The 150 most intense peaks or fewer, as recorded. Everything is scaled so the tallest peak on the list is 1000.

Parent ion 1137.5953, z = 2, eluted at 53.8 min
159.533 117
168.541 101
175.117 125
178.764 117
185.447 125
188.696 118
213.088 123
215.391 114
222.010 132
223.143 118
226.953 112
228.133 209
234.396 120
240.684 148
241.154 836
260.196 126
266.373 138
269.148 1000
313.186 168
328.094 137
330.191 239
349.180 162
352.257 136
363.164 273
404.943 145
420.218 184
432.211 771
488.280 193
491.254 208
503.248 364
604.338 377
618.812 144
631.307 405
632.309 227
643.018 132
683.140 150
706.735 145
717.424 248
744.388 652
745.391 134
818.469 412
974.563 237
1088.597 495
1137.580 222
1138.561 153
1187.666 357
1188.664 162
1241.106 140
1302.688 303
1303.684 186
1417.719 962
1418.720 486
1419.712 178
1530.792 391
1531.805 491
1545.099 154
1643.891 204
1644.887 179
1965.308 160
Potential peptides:
1. (+26)-EIYAQLIDDVNGVTILAASSR - 0.90
Monoisotopic mass: 2273.1903 Da; Mass error: -6.3 ppm; Explained intensity: 73%; Order not shown by the fragments: E1-I2, G12-V13
Assignments:
175.117	y1
241.154	a2
269.148	b2
313.186	AQL internal
349.180	y3
363.164	YAQ internal
420.218	y4
432.211	b3
491.254	y5
503.248	b4
604.338	y6
631.307	b5
632.309	b5 iso1
717.424	y7
744.388	b6
745.391	b6 iso1
818.469	y8
974.563	y10
1088.597	y11
1187.666	y12
1188.664	y12 iso1
1302.688	y13
1303.684	y13 iso1
1417.719	y14
1418.720	y14 iso1
1419.712	y14 iso2
1530.792	y15
1531.805	y15 iso1
1643.891	y16
1644.887	y16 iso1

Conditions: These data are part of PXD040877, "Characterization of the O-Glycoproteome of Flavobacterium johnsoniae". organism=Flavobacterium johnsoniae UW101. Cells fractionated into membrane, soluble and culture fluid; SDS-PAGE, 12 gel bands excised, in-gel trypsin digestion; label-free LC-MS/MS on Orbitrap Fusion Lumos. Enzymatic digestion was performed using trypsin. Recorded on Orbitrap Fusion Lumos.